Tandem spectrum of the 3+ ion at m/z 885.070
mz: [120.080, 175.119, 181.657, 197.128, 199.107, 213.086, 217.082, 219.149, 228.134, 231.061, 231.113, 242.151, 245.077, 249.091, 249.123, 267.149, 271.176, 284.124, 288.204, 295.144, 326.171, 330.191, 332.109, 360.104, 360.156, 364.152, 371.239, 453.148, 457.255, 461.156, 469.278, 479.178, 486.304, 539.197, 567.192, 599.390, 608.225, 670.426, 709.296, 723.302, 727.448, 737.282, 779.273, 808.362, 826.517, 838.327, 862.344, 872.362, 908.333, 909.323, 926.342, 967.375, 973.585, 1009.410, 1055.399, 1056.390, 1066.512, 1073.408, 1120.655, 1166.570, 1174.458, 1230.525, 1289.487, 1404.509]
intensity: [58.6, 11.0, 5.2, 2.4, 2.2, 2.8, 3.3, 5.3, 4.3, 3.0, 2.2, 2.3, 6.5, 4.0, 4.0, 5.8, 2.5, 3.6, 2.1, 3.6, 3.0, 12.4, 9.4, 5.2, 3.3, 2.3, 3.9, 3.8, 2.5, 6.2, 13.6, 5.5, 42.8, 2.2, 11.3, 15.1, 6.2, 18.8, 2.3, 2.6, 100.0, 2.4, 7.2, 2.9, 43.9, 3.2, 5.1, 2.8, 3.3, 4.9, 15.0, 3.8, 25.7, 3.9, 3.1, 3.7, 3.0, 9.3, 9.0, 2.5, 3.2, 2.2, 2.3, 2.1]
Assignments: y1 +R (175.119) | y2 +L (288.204) | y4 +PT (486.304) | y5 +L (599.390) | y6 +A (670.426) | y7 +G (727.448) | y8 +V (826.517) | y9 +F (973.585) | y10 +F (1120.655) | b2 +M[Oxidation]T (249.091) | b4 +GM[Oxidation] (453.148) | b5 +N (567.192) | b7 +PD (779.273) | b8 +F (926.342) | b9 +F (1073.408) | b10 +T (1174.458) | b11 +D (1289.487) | b12 +D (1404.509) | y2-NH3 (271.176) | y3-H2O (371.239) | y4-NH3 (469.278) | b8-CH4SO (862.344) | b8-H2O (908.333) | b9-CH4SO (1009.410) | b9-H2O (1055.399) | b9-NH3 (1056.390) | a5 (539.197) | int PT (199.107) | int PD (213.086) | int TD (217.082) | int VGA (228.134) | int DD (231.061) | int FT-H2O (231.113) | int GAL (242.151) | int DE (245.077) | int FT (249.123) | int FF-CO (267.149) | int FF (295.144) | int TDD (332.109) | int DDE (360.104) | int PDF (360.156) | int FTD (364.152) | int FTDD (479.178) | int PDFFTD (723.302) | immonium F (120.080)
Sequence: M[Oxidation]TGM[Oxidation]NPDFFTDDEFFVGALPTLR [0.99]
Mods: oxidation on M1 and oxidation on M4
Bond coverage: 18 of 22
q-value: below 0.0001
From protein: Thioesterase TesA (tesA, P9WQD5)
Protein's organism: Mycobacterium tuberculosis
Measured neutral mass: 2652.188 Da
Stretches of unproven order: M1-T2, G3-M4, P6-D7, P20-T21

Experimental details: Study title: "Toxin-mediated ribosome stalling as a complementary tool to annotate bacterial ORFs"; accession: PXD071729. This one is from Mycobacterium tuberculosis H37Rv. The proteins were cleaved with trypsin. Data acquired on Orbitrap Eclipse.